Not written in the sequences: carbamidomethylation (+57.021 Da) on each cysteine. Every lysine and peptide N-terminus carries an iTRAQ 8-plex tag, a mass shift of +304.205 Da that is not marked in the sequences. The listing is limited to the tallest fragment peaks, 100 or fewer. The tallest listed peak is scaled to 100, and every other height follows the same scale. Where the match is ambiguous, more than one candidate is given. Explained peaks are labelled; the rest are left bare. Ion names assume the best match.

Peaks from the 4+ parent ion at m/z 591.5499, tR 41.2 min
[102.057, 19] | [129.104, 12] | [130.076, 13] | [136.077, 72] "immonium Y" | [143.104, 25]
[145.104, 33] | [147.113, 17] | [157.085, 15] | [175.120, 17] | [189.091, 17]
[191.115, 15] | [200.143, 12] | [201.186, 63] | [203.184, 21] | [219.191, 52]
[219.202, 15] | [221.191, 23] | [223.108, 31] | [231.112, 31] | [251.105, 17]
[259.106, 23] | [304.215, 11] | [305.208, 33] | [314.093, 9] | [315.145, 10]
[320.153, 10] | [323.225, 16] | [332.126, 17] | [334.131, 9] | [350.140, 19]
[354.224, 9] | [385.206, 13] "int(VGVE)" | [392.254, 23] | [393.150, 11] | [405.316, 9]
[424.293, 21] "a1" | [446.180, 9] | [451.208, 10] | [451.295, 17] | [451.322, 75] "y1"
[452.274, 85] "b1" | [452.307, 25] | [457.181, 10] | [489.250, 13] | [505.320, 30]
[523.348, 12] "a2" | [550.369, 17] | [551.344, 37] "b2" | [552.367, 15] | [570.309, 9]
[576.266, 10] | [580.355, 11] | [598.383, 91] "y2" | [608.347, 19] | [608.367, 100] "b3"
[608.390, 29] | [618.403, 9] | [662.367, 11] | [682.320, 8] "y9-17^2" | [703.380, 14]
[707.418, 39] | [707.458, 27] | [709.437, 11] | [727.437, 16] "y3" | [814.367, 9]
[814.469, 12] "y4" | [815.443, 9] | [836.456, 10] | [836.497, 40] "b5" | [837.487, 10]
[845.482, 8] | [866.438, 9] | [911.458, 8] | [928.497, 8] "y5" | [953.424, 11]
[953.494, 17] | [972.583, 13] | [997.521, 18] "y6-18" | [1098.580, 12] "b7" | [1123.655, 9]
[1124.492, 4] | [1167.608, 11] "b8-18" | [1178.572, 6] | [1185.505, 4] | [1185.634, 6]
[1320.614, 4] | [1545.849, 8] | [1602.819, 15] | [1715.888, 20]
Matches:
1) FVGVEFDSYSNSEFK (99%)
Mods: only the fixed ones
Calculated monoisotopic mass: 2362.1943 Da
Explained intensity: 35%
Cleavages seen: 10 of 14
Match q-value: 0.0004
Residues the ladder does not order: V4-E5, F6-D7, S8-S10

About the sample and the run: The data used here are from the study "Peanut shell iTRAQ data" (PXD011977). Sample organism: Arachis hypogaea. Proteins were proteolysed with trypsin. The data come from TripleTOF 5600.